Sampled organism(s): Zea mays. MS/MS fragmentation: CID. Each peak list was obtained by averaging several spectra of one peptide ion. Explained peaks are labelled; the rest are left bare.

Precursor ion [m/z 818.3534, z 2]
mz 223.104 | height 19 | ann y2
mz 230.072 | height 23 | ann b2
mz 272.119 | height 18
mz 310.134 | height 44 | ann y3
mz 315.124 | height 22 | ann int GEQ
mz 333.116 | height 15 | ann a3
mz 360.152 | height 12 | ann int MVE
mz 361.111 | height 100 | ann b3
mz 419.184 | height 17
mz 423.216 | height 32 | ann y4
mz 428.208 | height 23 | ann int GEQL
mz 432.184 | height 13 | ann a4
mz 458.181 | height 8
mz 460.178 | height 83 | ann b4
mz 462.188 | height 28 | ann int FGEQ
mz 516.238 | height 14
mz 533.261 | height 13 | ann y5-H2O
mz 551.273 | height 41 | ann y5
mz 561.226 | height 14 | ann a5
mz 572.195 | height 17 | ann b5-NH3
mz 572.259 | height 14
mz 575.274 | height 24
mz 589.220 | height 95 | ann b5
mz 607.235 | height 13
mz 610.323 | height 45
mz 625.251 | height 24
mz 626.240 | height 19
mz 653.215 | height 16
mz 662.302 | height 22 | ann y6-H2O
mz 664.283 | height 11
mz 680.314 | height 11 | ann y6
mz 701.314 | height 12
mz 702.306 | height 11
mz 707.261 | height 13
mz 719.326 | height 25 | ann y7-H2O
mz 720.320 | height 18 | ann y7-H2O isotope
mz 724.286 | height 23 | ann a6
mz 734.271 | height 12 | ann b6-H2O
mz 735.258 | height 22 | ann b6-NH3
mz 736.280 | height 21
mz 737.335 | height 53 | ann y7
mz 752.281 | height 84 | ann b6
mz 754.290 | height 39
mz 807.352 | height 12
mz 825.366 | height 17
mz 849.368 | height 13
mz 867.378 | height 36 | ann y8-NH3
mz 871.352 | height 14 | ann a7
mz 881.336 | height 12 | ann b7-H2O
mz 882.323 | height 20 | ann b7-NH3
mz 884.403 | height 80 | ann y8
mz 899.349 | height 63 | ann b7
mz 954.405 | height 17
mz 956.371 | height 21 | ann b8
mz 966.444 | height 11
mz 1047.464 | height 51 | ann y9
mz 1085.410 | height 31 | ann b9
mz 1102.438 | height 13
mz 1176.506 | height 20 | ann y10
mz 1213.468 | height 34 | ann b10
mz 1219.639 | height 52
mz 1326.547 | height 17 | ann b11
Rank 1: NDMVEYFGEQLSGF
Estimated confidence: 99%
Chemical formula: C73H102N16O25S
Theoretical neutral mass: 1634.6923 Da
Explained intensity: 74%
Cleavages seen: 11 of 13